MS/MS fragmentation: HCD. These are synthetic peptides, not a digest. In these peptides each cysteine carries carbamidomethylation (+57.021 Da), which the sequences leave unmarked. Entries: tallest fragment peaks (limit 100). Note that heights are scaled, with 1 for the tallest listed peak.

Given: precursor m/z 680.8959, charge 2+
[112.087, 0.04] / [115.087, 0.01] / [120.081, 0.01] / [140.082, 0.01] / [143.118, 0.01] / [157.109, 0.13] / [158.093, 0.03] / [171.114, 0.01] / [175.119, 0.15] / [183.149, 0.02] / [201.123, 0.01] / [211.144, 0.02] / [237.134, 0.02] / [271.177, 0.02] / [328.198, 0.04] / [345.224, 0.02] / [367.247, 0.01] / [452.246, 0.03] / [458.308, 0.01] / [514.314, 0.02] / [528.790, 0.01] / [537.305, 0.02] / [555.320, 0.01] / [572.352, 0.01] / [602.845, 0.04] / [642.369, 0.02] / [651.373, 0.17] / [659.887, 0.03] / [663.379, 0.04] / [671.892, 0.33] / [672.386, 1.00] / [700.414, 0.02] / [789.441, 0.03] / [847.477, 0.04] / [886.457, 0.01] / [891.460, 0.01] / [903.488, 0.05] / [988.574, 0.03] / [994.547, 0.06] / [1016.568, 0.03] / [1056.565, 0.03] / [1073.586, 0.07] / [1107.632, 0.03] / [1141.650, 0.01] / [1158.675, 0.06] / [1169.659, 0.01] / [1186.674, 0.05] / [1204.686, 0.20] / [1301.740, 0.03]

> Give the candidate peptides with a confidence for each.
RPLFFQNLGIR - firm, 99%

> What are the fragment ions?
112.087 imm R-NH3, 120.081 imm F, 143.118 internal LG-CO, 157.109 y1-H2O, 158.093 y1-NH3, 171.114 internal LG, 175.119 y1, 183.149 internal PL-CO, 211.144 internal PL, 237.134 b2-NH3, 271.177 y2-NH3, 328.198 y3-NH3, 345.224 y3, 367.247 b3, 452.246 b7(2+), 458.308 y4, 514.314 b4, 528.790 b9-NH3(2+), 555.320 y5-NH3, 572.352 y5, 602.845 y10(2+), 671.892 prec-H2O(2+), 672.386 prec-NH3(2+), 700.414 y6, 789.441 b6, 847.477 y7, 886.457 b7-NH3, 903.488 b7, 988.574 a8, 994.547 y8, 1016.568 b8, 1056.565 b9-NH3, 1073.586 b9, 1107.632 y9, 1158.675 a10, 1186.674 b10, 1204.686 y10

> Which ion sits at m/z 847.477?
At m/z 847.477 the ion is y7, which denotes the last 7 residues (FQNLGIR), charge 1+.

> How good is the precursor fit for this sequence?
Expected m/z 680.8960; deviation -0.2 ppm.

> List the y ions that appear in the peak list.
y1, y3, y4, y5, y6, y7, y8, y9 and y10.